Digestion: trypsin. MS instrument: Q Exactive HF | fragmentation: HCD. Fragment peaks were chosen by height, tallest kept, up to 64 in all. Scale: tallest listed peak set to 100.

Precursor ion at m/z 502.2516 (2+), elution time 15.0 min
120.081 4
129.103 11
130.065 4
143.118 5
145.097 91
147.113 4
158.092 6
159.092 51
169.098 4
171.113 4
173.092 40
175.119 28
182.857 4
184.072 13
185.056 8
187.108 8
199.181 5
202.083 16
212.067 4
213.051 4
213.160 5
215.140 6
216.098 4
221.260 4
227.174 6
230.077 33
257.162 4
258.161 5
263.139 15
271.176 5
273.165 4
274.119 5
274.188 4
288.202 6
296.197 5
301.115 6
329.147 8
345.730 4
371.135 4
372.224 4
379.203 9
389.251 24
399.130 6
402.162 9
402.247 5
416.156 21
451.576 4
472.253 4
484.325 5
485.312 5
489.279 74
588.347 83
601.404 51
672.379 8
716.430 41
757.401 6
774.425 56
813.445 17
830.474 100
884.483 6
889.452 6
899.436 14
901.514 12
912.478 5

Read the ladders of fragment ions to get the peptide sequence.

The 2+ precursor ion, m/z 502.2516, has neutral mass 1002.489 Da.

For the y series, read from the C-terminus and start from water plus a proton (19.018):
y1 175.119: +156.101 = R
y2 274.188: +99.069 = V
y3 402.247: +128.059 = Q
y4 489.279: +87.032 = S
y5 588.347: +99.068 = V
y6 774.425: +186.078 = W
y7 889.452: +115.027 = D
Last y -> MH+ (whole peptide): 114.04 = N

b-ion series, N-terminus onward, starting at 1.007 (a proton):
b2 230.077: +229.070 = a gap that may be D + N (this step gives no order)
b3 416.156: +186.079 = W

Calculated mass 1002.488 Da; matched peptide NDWVSQVR.

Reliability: very high
Matched peaks: 175.119 y1, 274.188 y2, 402.247 y3, 489.279 y4, 588.347 y5, 774.425 y6, 889.452 y7, 230.077 b2, 416.156 b3, 158.092 y1-NH3, 257.162 y2-NH3, 472.253 y4-NH3, 757.401 y6-NH3, 379.203 y6-NH3^2, 212.067 b2-H2O, 213.051 b2-NH3, 399.130 b3-NH3, 202.083 a2, 169.098 VS-H2O internal, 187.108 VS internal, 216.098 SQ internal, 159.092 immonium W